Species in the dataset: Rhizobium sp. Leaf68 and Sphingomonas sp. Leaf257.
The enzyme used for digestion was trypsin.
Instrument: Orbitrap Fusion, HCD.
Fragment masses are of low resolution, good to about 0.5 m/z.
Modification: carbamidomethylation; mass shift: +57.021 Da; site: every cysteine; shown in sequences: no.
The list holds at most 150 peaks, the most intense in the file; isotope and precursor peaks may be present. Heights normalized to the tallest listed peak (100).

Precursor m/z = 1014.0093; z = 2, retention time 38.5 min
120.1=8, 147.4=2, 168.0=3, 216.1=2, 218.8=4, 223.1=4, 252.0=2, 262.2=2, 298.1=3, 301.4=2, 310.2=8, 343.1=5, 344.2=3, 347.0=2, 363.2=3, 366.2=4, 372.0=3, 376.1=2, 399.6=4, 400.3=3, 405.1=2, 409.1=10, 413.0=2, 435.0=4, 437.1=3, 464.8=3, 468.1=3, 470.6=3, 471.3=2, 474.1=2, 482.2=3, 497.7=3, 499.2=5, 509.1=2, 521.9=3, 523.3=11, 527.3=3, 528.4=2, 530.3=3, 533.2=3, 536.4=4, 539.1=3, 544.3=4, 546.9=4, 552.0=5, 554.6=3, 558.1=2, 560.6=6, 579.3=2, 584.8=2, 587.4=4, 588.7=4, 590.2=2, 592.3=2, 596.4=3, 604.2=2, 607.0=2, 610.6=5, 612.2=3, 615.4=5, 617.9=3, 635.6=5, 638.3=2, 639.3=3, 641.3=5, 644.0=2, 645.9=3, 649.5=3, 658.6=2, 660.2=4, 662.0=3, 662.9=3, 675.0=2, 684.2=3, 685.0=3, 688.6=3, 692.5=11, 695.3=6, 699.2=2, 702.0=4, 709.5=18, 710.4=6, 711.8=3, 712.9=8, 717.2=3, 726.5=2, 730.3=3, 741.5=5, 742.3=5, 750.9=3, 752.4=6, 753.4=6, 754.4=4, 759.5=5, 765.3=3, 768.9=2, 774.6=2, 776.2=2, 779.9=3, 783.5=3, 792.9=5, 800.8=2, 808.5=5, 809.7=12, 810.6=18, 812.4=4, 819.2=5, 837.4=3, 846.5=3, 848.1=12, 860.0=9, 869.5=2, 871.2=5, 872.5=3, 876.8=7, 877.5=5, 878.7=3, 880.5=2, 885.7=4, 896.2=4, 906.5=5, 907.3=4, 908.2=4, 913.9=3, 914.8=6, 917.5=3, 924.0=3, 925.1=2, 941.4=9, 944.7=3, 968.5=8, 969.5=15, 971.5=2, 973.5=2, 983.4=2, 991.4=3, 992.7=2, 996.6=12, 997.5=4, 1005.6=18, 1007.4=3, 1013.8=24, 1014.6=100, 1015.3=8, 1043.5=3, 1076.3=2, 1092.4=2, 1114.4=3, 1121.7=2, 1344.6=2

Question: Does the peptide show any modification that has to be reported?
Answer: No, none.

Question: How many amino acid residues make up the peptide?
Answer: 19 residues long.

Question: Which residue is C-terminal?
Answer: Lysine (K).

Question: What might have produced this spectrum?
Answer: FQGGHNAGHTLVVGENVYK (99%)

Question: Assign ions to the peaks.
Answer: 310.2 -> y_2; 409.1 -> y_3; 523.3 -> y_4; 709.5 -> y_6; 808.5 -> y_7; 1121.7 -> y_10; 848.1 -> y_16++; 876.8 -> y_17++; 527.3 -> b_5; 641.3 -> b_6; 906.5 -> b_9; 1007.4 -> b_10; 695.3 -> b_7-NH3; 752.4 -> b_8-NH3; 499.2 -> a_5; 741.5 -> a_8; 710.4 -> y_6 iso1